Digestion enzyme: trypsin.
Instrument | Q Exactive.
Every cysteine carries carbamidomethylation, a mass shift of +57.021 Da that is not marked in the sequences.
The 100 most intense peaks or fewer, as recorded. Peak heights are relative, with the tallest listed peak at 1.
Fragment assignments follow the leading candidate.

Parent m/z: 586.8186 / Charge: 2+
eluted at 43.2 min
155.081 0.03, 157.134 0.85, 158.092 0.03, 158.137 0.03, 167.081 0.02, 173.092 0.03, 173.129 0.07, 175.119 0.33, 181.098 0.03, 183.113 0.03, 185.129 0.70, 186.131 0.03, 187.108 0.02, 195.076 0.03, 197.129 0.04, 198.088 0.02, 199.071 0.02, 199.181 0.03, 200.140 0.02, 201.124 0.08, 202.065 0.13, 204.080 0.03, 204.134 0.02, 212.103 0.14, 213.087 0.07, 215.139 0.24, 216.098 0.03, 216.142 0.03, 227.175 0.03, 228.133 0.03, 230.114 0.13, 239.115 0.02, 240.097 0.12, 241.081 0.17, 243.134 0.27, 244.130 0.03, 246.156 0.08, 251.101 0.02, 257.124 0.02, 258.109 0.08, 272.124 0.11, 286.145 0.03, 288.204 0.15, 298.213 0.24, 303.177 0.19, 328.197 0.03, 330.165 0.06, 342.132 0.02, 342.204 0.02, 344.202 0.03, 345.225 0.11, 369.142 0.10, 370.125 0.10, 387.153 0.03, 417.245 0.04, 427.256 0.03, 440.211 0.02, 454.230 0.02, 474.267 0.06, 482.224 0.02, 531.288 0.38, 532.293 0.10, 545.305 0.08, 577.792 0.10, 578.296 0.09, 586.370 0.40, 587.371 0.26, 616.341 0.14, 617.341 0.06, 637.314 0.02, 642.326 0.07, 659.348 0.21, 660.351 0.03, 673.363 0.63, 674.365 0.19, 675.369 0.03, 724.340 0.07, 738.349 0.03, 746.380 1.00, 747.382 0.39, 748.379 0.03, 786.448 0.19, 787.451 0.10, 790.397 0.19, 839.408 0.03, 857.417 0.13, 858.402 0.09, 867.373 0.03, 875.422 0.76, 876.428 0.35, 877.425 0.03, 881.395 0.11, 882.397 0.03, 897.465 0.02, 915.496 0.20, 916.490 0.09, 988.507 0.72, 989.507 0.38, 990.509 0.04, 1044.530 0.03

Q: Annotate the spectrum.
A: [(746.38, "y7"), (157.13, "a2"), (875.42, "y8"), (988.51, "y9"), (185.13, "b2"), (747.38, "y7 iso1"), (989.51, "y9 iso1"), (531.29, "y5"), (876.43, "y8 iso1"), (175.12, "y1"), (243.13, "internal LE"), (215.14, "internal LE-CO"), (298.21, "b3"), (659.35, "y6"), (857.42, "y8-H2O"), (345.23, "y3"), (532.29, "y5 iso1"), (858.40, "y8-NH3"), (246.16, "y2"), (642.33, "y6-NH3"), (330.17, "internal LES"), (474.27, "y4"), (990.51, "y9 iso2"), (877.43, "y8 iso2"), (158.14, "a2 iso1"), (216.10, "internal SQ"), (158.09, "y1-NH3"), (660.35, "y6 iso1"), (748.38, "y7 iso2"), (227.18, "internal IL"), (199.18, "internal IL-CO"), (427.26, "b4"), (328.20, "y3-NH3"), (186.13, "b2 iso1"), (216.14, "internal LE-CO iso1"), (198.09, "internal SQ-H2O")]

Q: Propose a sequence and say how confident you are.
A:
- AILESQGEVAR: 99%

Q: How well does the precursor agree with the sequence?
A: The expected m/z is 586.8171, making the error +2.5 ppm.

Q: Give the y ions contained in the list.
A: y1, y2, y3, y4, y5, y6, y7, y8 and y9.

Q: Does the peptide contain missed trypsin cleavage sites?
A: No missed cleavages.